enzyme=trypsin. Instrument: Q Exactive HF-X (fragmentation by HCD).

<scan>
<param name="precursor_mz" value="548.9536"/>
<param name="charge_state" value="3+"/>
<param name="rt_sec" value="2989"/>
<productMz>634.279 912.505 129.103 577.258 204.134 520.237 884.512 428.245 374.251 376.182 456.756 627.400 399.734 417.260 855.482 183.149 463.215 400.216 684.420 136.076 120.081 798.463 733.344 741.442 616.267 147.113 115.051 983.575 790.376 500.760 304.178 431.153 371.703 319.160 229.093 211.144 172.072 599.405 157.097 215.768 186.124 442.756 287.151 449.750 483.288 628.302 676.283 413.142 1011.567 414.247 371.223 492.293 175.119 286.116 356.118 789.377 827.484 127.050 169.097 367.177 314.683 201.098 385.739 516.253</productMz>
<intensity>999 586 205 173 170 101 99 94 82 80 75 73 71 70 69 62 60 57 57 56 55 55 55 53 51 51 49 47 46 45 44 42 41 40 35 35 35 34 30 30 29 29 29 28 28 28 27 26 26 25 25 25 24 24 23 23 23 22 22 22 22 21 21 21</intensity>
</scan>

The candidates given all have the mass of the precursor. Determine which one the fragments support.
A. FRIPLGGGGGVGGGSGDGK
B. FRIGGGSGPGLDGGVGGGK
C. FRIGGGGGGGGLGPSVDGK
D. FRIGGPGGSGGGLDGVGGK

(A)
Matched ions (b and y): 24 for A, 4 for B, 6 for C and 7 for D.

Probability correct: 0.99
Peak annotations:
115.051,internal GG
120.081,immonium F
129.103,y1-H2O
147.113,y1
157.097,internal GV
172.072,internal GGG
183.149,internal IP-CO
186.124,y2-H2O
204.134,y2
211.144,internal IP
229.093,internal GGGG
287.151,b2-NH3
304.178,b2
319.160,y3
367.177,y9 2+
371.223,b7 2+
376.182,y4
399.734,b8 2+
417.260,b3
428.245,b9 2+
456.756,b10 2+
463.215,y5
520.237,y6
577.258,y7
599.405,a5
616.267,y8-H2O
627.400,b5
634.279,y8
684.420,b6
733.344,y9
741.442,b7
790.376,y10
798.463,b8
827.484,a9
855.482,b9
884.512,a10
912.505,b10
983.575,a11
1011.567,b11